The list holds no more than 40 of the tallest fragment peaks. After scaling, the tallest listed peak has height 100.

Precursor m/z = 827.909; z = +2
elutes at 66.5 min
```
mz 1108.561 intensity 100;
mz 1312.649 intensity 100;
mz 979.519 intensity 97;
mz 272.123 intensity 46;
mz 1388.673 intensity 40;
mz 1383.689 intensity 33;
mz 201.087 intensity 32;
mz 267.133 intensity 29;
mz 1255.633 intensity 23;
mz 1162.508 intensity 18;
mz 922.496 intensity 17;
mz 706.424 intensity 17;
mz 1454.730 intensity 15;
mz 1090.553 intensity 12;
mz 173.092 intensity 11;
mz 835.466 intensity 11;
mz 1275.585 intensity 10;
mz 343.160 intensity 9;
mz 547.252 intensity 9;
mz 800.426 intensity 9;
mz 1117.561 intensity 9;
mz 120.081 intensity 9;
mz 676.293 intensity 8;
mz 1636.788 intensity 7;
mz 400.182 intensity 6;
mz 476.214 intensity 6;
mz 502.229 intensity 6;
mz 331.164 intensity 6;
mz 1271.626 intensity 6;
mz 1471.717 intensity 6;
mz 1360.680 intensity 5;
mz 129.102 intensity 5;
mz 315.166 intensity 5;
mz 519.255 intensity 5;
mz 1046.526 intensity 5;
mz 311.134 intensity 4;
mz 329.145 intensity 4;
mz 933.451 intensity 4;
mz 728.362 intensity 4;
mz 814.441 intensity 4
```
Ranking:
  AEAAGFEGSEGRLLTF, almost certain
PTMs: none; Elemental formula: C73H111N19O25; Calculated mass: 1653.7999 Da; Intensity explained: 90%; Backbone bonds with an ion: 12 of 15; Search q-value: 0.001; Protein: DNA-directed DNA/RNA polymerase mu (POLM, Q9NP87); Position in protein: 164-179; Measured neutral mass: 1653.803 Da; Order not fixed by the main ion series: A1-E2, G11-R12, T15-F16
Ion assignments: 120.08 is Imm-F; 173.09 is a2; 201.09 is b2; 267.13 is y2; 272.12 is b3; 315.17 is a4; 329.15 is internal EAAG; 343.16 is b4; 400.18 is b5; 519.26 is a6; 547.25 is b6; 676.29 is b7; 706.42 is y6; 835.47 is y7; 922.50 is y8; 979.52 is y9; 1090.55 is y10-H2O; 1108.56 is y10; 1162.51 is b12; 1255.63 is y11; 1275.59 is b13; 1312.65 is y12; 1360.68 is a14; 1383.69 is y13; 1388.67 is b14; 1454.73 is y14; 1471.72 is b15-H2O

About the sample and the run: In terms of species, the sample is from Homo sapiens. The sample: strain: C8166; material: T cell line cells; treatment: uninfected; extract: HLA class I-bound peptides (W6/32 immunoprecipitation). Sample preparation did not include digestion with a protease. Instrument for these spectra: Orbitrap Fusion Lumos.